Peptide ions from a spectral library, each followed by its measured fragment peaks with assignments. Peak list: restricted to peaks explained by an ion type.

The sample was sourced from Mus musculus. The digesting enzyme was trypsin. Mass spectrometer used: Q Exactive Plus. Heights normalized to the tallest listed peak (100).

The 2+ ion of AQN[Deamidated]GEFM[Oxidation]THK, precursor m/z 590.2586
84.045[34] "Imm-E-H2O"
84.081[48] "Imm-K-NH3"
101.071[35] "Imm-Q"
102.055[44] "Imm-E"
110.071[42] "Imm-H"
129.102[60] "y1-H2O"
130.086[36] "y1-NH3"
147.112[61] "y1"
183.076[96] "b2-NH3"
200.102[100] "b2"
284.170[39] "y2"
315.128[31] "b3"
385.219[32] "y3"
546.225[24] "y9-NH3^2"
615.324[25] "y5-CH4SO"
679.325[25] "y5"
801.387[31] "y7-CH4SO"
865.378[33] "y7"
916.413[74] "y8-CH4SO"
980.408[79] "y8"
Probability: 0.99